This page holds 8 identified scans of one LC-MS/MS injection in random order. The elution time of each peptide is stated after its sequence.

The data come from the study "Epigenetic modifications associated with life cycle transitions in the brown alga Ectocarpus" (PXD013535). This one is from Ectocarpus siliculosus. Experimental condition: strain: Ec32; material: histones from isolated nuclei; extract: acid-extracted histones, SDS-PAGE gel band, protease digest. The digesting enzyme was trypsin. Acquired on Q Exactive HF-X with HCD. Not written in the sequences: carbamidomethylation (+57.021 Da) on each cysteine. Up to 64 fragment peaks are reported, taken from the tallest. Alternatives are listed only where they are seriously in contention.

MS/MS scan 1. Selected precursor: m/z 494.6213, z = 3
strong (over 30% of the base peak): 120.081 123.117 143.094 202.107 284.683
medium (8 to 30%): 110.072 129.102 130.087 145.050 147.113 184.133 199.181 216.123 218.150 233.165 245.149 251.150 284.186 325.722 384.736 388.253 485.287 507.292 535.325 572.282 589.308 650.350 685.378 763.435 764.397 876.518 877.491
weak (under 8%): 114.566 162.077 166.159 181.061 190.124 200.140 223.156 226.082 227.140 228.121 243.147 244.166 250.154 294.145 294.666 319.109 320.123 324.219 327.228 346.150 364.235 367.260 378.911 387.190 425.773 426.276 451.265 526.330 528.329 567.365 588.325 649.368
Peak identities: 110.072 immonium H, 120.081 immonium F, 129.102 y1-H2O, 130.087 y1-NH3, 147.113 y1, 200.140 y2-H2O, 218.150 y2, 226.082 b2-NH3, 294.666 b5-H2O 2+, 320.123 int(DFG), 364.235 int(IIH), 388.253 y4, 451.265 b4-H2O, 507.292 y9 2+, 535.325 y5, 588.325 b5-H2O, 589.308 b5-NH3, 650.350 y6, 763.435 y7, 876.518 y8
ID: QNIIHIIDFGLAK
Confidence in the match: firm
RT: 73.1 min

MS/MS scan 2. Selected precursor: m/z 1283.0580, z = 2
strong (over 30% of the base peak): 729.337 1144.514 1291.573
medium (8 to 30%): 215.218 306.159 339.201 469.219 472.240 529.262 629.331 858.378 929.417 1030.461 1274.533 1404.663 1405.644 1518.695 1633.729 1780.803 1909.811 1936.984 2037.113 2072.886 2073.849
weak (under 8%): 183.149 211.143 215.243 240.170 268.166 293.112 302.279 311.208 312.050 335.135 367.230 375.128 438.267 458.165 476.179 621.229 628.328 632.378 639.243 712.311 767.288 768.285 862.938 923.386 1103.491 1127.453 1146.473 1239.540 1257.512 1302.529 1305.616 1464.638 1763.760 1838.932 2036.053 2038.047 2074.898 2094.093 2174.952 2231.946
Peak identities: 293.112 int(YE), 306.159 y2, 335.135 b3, 375.128 b4-NH3, 469.219 y3, 476.179 b5-NH3, 639.243 b6-NH3, 712.311 y5-NH3, 729.337 y5, 767.288 b7-H2O, 768.285 b7-NH3, 858.378 y6, 929.417 y7, 1030.461 y8, 1144.514 y9, 1257.512 b11-NH3, 1274.533 b11, 1291.573 y10, 1404.663 y11, 1518.695 y12, 1633.729 y13, 1763.760 y14-NH3, 1780.803 y14, 1909.811 y15, 2072.886 y16
ID: GNYGTYEFDNIFNTAEPYYMR
Confidence in the match: firm
RT: 89.9 min

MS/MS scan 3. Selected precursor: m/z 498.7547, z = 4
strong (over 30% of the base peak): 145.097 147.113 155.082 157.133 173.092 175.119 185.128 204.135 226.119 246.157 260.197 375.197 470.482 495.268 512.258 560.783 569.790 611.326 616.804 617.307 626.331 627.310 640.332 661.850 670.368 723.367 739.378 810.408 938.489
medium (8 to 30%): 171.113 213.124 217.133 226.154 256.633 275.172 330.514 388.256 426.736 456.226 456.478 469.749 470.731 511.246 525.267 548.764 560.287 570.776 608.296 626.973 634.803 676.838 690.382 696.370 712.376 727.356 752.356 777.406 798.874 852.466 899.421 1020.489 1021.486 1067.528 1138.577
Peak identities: 171.113 b2, 175.119 y1, 246.157 y2, 256.633 y4 2+, 330.514 y8 3+, 375.197 y3, 426.736 y7 2+, 456.226 y15 4+, 456.478 y15 4+ 13C, 470.482 y16 4+, 470.731 y16 4+ 13C, 495.268 y8 2+, 512.258 y4, 570.776 b10 2+, 611.326 y5, 626.973 y16 3+, 627.310 b11 2+, 640.332 b6, 676.838 y11 2+, 727.356 b7, 739.378 y6, 798.874 y13 2+, 852.466 y7
ID: LGPKDESFEHIQVHEAR
Confidence in the match: firm
Probably co-isolated: ATALAESKGYDLAGK/3 at m/z 498.93, with 147.113 y1, 173.092 b2, 204.135 y2, 275.172 y3, 388.256 y4, 723.367 y7, 938.489 y9, 1138.577 y11
RT: 36.6 min

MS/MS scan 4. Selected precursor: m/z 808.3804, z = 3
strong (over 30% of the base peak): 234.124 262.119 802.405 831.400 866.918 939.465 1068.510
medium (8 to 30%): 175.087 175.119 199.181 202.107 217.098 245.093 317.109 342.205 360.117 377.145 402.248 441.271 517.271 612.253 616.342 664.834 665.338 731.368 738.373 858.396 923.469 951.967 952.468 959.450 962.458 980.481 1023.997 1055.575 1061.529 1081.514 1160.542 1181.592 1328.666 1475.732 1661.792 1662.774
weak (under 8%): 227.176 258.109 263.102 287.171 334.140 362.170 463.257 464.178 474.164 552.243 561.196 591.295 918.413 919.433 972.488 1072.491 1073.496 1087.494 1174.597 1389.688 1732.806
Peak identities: 175.119 y1, 234.124 a2, 245.093 b2-NH3, 258.109 int(AGE), 262.119 b2, 263.102 int(FD), 317.109 int(DSGG), 334.140 int(GEF), 360.117 b3-NH3, 377.145 b3, 402.248 y3, 464.178 b4, 517.271 y4, 561.196 b6-NH3, 591.295 y10 2+, 616.342 y5, 664.834 y11 2+, 665.338 y11 2+ 13C, 731.368 y6, 738.373 y12 2+, 802.405 y7, 831.400 y14 2+, 866.918 y15 2+, 923.469 y16 2+, 939.465 y8, 951.967 y17 2+, 952.468 y17 2+ 13C, 980.481 y18 2+, 1023.997 y19 2+, 1068.510 y9, 1081.514 y20 2+, 1181.592 y10, 1328.666 y11, 1475.732 y12, 1661.792 y14
ID: NFDSGGIAGEFFIEHADVDNIR
Confidence in the match: firm
RT: 80.8 min

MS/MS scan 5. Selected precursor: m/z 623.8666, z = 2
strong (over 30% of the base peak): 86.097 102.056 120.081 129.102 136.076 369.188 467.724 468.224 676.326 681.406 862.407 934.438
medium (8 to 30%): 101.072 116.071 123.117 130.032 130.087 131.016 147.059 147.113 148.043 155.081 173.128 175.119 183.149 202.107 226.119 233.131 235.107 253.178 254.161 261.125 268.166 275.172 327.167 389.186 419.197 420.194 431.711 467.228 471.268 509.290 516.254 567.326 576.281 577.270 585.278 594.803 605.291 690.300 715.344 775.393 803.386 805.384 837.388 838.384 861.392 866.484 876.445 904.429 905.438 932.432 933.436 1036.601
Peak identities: 86.097 immonium L/I, 175.119 y1, 183.149 a2, 268.166 b3, 471.268 y5, 567.326 y12 2+, 681.406 y7, 866.484 y9, 1036.601 y11
ID: IPGLNAPIPAGAR
Confidence in the match: firm
Probably co-isolated: M[Oxidation]IQPQTYLTVADNTGAK/3 at m/z 622.98, with 147.113 y1, 261.125 b2, 275.172 y3, 389.186 b3, 605.291 y6, 676.326 y7, 715.344 b6, 775.393 y8, 876.445 y9
RT: 59.0 min

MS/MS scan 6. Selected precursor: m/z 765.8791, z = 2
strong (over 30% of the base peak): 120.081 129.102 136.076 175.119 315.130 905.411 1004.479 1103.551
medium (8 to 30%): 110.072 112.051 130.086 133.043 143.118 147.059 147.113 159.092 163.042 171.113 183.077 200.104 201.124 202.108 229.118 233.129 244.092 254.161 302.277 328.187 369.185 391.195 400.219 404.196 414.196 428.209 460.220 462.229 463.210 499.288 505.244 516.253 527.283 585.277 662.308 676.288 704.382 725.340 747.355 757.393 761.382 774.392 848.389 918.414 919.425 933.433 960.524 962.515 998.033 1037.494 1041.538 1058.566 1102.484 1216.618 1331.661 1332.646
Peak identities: 159.092 immonium W, 175.119 y1, 183.077 b2-NH3, 200.104 b2, 201.124 int(DL-CO), 229.118 int(DL), 244.092 int(QD), 315.130 b3, 328.187 int(DLV), 391.195 y3, 400.219 a4, 428.209 b4, 462.229 y4, 499.288 a5, 527.283 b5, 662.308 y6, 848.389 y7, 905.411 y8, 1004.479 y9, 1103.551 y10, 1216.618 y11, 1331.661 y12
ID: AQDLVVGWAEASER
Confidence in the match: firm
RT: 65.1 min

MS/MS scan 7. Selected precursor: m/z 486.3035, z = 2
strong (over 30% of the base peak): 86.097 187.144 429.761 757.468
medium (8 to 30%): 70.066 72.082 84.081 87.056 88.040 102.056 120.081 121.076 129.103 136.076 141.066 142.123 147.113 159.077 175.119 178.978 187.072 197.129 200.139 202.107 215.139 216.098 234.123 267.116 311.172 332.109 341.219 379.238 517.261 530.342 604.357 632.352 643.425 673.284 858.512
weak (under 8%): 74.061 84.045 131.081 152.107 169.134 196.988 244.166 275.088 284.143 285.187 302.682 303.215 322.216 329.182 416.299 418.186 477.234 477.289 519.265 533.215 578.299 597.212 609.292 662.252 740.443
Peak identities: 74.061 immonium T, 84.081 immonium K-NH3, 86.097 immonium L/I, 87.056 immonium N, 175.119 y1, 187.144 a2, 197.129 b2-H2O, 215.139 b2, 216.098 int(TN), 303.215 y2, 311.172 b3-H2O, 322.216 y5 2+, 329.182 b3, 341.219 int(LNI), 379.238 y6 2+, 416.299 y3, 429.761 y7 2+, 530.342 y4, 643.425 y5, 740.443 y6-NH3, 757.468 y6, 858.512 y7
ID: LTNLNIKR
Confidence in the match: firm
RT: 27.4 min

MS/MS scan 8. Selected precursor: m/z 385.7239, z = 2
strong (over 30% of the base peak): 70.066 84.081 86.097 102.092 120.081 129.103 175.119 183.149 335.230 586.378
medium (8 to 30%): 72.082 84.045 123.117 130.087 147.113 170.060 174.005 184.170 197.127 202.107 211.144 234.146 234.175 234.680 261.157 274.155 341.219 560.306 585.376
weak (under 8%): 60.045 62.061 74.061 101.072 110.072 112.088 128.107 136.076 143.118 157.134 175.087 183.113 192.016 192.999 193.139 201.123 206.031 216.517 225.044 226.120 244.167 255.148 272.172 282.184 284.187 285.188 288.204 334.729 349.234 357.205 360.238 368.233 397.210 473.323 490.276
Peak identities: 70.066 immonium P, 84.081 immonium K-NH3, 86.097 immonium L/I, 129.103 y1-H2O, 130.087 y1-NH3, 147.113 y1, 183.149 a2, 211.144 b2, 261.157 y2, 282.184 b3, 397.210 b4, 560.306 y5
ID: PLADLNK
Confidence in the match: firm
RT: 29.4 min